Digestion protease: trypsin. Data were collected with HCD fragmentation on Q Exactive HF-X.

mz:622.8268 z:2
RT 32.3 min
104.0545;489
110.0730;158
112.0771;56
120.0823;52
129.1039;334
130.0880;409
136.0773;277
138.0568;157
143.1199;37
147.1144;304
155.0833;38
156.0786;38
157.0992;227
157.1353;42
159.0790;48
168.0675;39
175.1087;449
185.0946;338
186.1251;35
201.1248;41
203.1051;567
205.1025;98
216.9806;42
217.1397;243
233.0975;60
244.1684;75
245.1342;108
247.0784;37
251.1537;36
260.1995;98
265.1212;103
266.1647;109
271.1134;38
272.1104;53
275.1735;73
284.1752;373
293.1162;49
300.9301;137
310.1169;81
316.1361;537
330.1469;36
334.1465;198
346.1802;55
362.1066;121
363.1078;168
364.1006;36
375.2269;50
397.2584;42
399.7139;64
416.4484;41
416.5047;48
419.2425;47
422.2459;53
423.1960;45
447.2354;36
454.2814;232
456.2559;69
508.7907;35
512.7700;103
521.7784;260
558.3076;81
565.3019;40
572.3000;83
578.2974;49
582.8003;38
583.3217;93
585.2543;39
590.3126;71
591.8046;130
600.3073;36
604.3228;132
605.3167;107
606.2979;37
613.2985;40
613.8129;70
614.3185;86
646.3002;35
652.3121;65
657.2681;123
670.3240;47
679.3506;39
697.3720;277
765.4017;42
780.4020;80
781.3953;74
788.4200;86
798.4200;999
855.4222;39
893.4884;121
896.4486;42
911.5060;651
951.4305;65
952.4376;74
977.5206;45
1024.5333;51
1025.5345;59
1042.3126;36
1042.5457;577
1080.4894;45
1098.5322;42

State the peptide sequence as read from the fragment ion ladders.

Taking the precursor at m/z 622.8268 with its charge of 2+, we get a neutral mass of 1243.639 Da.

Starting from water plus a proton (19.018), the y series reads from the C-terminus:
y1 147.1144: +128.0966 = K
y2 284.1752: +137.0608 = H
y3 397.2584: +113.0832 = L/I
y4 454.2814: +57.0230 = G
y5 583.3217: +129.0403 = E
y6 697.3720: +114.0503 = N
y7 798.4200: +101.0480 = T
y8 911.5060: +113.0860 = L/I
y9 1042.5457: +131.0397 = M
The gap from the last y ion to the whole peptide (MH+) is 202.10, which corresponds to a gap consistent with T + T

Take a proton (1.007) as the start and read the b series from the N-terminus:
b2 203.1051: +202.0978 = a gap consistent with T + T
b3 334.1465: +131.0414 = M
b4 447.2354: +113.0889 = L/I
b(n) 1098.5322: +651.2968 = an open gap
Step from the last b ion to MH+ less water: 128.10 = K

What the steps support is [202.0978]MLTNEGLHK; they leave the rest open. L stands for leucine or isoleucine, which have the same mass.

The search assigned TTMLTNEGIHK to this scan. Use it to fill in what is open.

TT weighs 202.095, for the gap of 202.0978.
Whole peptide: calculated 1243.623 Da, measured 1243.639.

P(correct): 99%
Fragment ions:
104.0545 → immonium M
110.0730 → immonium H
129.1039 → y1-H2O
130.0880 → y1-NH3
147.1144 → y1
175.1087 → a2
185.0946 → b2-H2O
203.1051 → b2
205.1025 → internal-TM-CO
217.1397 → internal-ML-CO
233.0975 → internal-TM
245.1342 → internal-ML
251.1537 → internal-IH
266.1647 → y2-H2O
284.1752 → y2
316.1361 → b3-H2O
334.1465 → b3
397.2584 → y3
399.7139 → y7++
447.2354 → b4
454.2814 → y4
456.2559 → y8++
512.7700 → y9-H2O++
521.7784 → y9++
572.3000 → y10++
583.3217 → y5
613.8129 → p-H2O++
614.3185 → p-NH3++
697.3720 → y6
780.4020 → y7-H2O
781.3953 → y7-NH3
798.4200 → y7
893.4884 → y8-H2O
911.5060 → y8
1024.5333 → y9-H2O
1025.5345 → y9-H2O isotope
1042.5457 → y9
1098.5322 → b10